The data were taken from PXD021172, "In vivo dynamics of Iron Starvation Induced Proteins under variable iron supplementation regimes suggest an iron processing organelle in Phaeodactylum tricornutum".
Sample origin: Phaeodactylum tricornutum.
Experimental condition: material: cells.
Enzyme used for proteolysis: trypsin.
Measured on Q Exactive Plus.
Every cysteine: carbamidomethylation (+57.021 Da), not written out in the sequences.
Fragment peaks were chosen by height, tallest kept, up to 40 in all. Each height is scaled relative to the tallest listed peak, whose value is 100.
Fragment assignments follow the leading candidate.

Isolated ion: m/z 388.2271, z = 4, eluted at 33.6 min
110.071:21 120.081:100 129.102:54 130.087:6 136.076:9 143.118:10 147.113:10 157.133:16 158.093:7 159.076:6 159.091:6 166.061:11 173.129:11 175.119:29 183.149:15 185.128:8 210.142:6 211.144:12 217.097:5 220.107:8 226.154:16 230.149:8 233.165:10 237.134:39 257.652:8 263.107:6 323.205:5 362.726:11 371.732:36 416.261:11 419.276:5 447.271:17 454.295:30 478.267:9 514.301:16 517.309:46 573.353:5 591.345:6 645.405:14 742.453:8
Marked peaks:
* 110.071 = immonium H
* 120.081 = immonium F
* 157.133 = int(AI-CO)
* 158.093 = y1-NH3
* 159.076 = int(TG)
* 175.119 = y1
* 183.149 = int(PI-CO)
* 185.128 = int(AI)
* 211.144 = int(PI)
* 226.154 = int(PK)
* 230.149 = int(KT)
* 237.134 = b2
* 323.205 = y6^2
* 362.726 = y7-H2O^2
* 371.732 = y7^2
* 416.261 = y4
* 419.276 = a4
* 447.271 = b4
* 517.309 = y5
* 645.405 = y6
* 742.453 = y7
Likeliest peptide: VHPIVFDPKTGAIR [very high]
PTMs: none | Monoisotopic mass: 1548.8776 Da | Precursor error: +1.1 ppm | Explained intensity: 65% | Cleavages seen: 7 of 13 | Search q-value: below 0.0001 | Source protein: Carbonic anhydrase (CA, Q945G8) | Protein positions: 240-253 | Order taken from the database: V1-H2, P3-I4, V5-D7, G11-I13